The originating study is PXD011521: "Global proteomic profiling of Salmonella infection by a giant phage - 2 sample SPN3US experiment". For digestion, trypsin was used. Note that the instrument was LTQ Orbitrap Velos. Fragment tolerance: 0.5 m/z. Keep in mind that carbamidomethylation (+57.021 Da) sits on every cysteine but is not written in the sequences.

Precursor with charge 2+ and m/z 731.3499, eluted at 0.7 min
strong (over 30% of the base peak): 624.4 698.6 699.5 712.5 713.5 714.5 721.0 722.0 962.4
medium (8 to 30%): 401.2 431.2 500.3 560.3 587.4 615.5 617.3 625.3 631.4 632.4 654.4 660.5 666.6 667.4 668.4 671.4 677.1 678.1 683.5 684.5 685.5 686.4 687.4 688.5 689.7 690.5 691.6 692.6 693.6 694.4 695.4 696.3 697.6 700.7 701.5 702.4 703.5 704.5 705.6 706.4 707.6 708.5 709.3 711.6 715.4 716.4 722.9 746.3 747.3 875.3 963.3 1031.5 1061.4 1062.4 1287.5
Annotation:
y3 +QQR 431.2
y4 +E 560.3
y5 +A 631.4
y6 +D 746.3
y7 +E 875.3
y8 +S 962.4
y9 +V 1061.4
y10(2+) +W 624.4
b3 +TLW 401.2
b4 +V 500.3
b5 +S 587.4
b9 1031.5
b11 +QQ 1287.5
prec-18(2+) 722.0
y5 iso1 632.4
y6 iso1 747.3
y8 iso1 963.3
y9 iso1 1062.4
Top hit: TLWVSEDAEQQR - 0.99
Elemental formula: C62H96N18O23; Monoisotopic mass: 1460.6896 Da; Mass error: -3.0 ppm; Intensity explained: 33%; Bonds covered: 9 of 11; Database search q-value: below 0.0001; Observed mass: 1460.685 Da